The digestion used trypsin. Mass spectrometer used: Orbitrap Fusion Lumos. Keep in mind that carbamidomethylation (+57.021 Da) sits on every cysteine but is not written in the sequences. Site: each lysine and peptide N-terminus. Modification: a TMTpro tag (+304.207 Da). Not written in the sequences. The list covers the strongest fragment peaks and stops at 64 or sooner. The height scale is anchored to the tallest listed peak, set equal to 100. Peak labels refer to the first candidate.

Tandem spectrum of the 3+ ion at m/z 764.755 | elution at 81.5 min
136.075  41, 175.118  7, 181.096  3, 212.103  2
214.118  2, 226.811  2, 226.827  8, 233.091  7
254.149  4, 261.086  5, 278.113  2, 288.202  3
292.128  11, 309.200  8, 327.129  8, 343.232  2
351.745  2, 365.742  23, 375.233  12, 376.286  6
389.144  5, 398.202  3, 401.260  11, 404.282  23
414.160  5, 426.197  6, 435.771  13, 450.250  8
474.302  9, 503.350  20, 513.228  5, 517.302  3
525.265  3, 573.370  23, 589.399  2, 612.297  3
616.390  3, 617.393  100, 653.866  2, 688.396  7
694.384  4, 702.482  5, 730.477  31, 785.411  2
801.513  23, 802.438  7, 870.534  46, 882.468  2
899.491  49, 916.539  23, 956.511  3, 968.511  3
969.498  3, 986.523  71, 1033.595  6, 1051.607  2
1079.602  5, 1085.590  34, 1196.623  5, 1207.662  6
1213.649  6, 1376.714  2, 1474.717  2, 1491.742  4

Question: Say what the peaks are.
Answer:
m/z 175.118: y1
m/z 288.202: y2
m/z 375.233: y3
m/z 474.302: y4
m/z 573.370: y5
m/z 688.396: y6
m/z 802.438: y7
m/z 899.491: y8
m/z 450.250: y8 2+
m/z 986.523: y9
m/z 1085.590: y10
m/z 1213.649: y11
m/z 1376.714: y12
m/z 1491.742: y13
m/z 404.282: b1
m/z 503.350: b2
m/z 617.393: b3
m/z 730.477: b4
m/z 801.513: b5
m/z 916.539: b6
m/z 1079.602: b7
m/z 1207.662: b8
m/z 785.411: y7-NH3
m/z 882.468: y8-NH3
m/z 968.511: y9-H2O
m/z 969.498: y9-NH3
m/z 1196.623: y11-NH3
m/z 1474.717: y13-NH3
m/z 376.286: a1
m/z 589.399: a3
m/z 702.482: a4
m/z 1051.607: a7
m/z 212.103: PN internal
m/z 214.118: VN internal
m/z 292.128: YQ internal
m/z 327.129: PND internal
m/z 398.202: VSPN internal
m/z 414.160: SPND internal
m/z 426.197: PNDV internal
m/z 525.265: PNDVV internal
m/z 612.297: PNDVVS internal
m/z 136.075: Y immonium

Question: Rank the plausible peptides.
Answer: VVNIAS[Formyl]YQVSPNDVVSIR
Assignment confidence: 0.90

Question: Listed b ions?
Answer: b1, b2, b3, b4, b5, b6, b7 and b8.

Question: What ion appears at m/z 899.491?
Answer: You are looking at y8 at m/z 899.491, which corresponds to the last 8 residues (PNDVVSIR), charge 1+.